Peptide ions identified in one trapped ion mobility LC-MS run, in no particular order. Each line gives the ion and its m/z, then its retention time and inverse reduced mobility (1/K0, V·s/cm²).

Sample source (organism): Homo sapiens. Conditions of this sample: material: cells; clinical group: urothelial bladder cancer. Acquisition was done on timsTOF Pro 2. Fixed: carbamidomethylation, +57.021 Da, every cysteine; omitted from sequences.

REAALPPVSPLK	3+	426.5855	20.5	0.812
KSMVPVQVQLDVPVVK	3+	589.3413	32.4	0.899
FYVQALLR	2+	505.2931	33.7	0.832
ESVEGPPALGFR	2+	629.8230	24.9	0.912
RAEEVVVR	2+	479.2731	7.6	0.797
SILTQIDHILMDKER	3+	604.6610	38.8	0.850
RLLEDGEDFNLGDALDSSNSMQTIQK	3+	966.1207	33.9	0.990
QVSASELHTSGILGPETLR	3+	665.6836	28.0	0.897
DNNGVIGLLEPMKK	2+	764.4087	32.9	1.023
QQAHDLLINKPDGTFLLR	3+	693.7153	30.0	0.906
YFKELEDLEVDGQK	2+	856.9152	28.2	1.077
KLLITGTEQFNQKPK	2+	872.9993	17.5	1.153
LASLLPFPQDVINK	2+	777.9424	39.1	1.028
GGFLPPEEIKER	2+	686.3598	21.4	0.967
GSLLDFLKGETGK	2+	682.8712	37.0	0.978
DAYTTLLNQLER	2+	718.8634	38.6	0.961
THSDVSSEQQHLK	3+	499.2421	5.5	0.778
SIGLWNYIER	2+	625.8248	37.0	0.906
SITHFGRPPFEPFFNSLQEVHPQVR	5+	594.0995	35.1	0.886
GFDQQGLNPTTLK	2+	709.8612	24.1	0.950
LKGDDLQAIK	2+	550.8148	13.4	0.839
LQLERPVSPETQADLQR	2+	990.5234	20.9	1.192
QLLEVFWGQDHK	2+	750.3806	33.5	1.036
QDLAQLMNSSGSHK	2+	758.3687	20.3	1.010
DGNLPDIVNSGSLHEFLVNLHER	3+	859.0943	39.4	1.019
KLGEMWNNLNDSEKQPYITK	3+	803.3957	25.2	0.935
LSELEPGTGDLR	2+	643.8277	21.0	0.916
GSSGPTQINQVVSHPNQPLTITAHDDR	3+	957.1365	22.9	1.055
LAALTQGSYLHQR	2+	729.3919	18.8	1.038
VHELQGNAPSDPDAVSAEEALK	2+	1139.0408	21.0	1.237
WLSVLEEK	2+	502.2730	30.5	0.825
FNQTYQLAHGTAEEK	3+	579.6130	13.7	0.845
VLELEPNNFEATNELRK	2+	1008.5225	28.7	1.155
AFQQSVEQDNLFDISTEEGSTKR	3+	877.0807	30.6	1.065
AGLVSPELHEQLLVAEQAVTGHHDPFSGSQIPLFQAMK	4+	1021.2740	41.9	1.091
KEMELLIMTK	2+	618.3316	27.5	0.907
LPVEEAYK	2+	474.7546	15.3	0.828
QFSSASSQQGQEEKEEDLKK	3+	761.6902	8.1	0.913
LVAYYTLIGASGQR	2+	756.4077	33.0	1.052
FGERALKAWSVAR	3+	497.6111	22.4	0.796
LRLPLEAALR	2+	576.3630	31.1	0.900
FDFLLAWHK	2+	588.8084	37.2	0.906
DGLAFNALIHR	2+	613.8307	31.8	0.915
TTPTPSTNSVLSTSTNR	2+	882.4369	17.2	1.068
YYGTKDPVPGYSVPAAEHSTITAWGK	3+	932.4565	27.9	1.066
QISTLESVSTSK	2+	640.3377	16.8	0.904
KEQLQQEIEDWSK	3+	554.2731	26.9	0.779
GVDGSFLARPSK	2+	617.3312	16.8	0.905
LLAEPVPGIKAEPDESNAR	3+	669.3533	23.1	0.949
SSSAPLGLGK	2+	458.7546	14.6	0.757
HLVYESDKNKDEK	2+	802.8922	5.6	1.037
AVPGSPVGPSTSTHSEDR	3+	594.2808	10.7	0.789